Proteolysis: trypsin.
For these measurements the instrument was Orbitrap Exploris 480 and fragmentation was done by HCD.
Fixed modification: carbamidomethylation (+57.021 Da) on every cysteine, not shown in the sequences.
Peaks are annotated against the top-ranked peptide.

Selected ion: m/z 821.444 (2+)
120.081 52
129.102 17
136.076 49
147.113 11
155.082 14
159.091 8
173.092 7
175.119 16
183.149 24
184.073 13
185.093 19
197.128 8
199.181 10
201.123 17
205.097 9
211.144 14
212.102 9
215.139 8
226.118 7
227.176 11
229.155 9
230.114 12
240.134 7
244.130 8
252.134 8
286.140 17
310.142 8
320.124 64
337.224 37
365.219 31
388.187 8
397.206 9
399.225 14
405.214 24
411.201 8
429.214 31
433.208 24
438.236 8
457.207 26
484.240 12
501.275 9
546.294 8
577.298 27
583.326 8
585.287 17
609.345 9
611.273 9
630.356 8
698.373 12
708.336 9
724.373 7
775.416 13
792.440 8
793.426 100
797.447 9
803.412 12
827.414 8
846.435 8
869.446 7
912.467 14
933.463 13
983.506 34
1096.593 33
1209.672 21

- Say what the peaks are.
  147.11	y1+
397.21	y3+
484.24	y4+
585.29	y5+
698.37	y6+
797.45	y7+
399.23	y7++
912.47	y8+
983.51	y9+
1096.59	y10+
1209.67	y11+
205.10	b2+
320.12	b3+
433.21	b4+
546.29	b5+
129.10	y1-H2O+
405.21	a4+
286.14	internal GDI
120.08	imm F
136.08	imm Y

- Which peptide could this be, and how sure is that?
  FGDILLADVLTSYSK
ID confidence: 0.99
Other contenders: none found

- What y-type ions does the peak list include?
  y1, y3, y4, y5, y6, y7, y8, y9, y10 and y11.

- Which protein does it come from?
  Protein-ER retention protein (ERD1, A0ABP0BES7, Sporothrix eucalyptigena), residues 180 to 194 (shared; other genes: 1).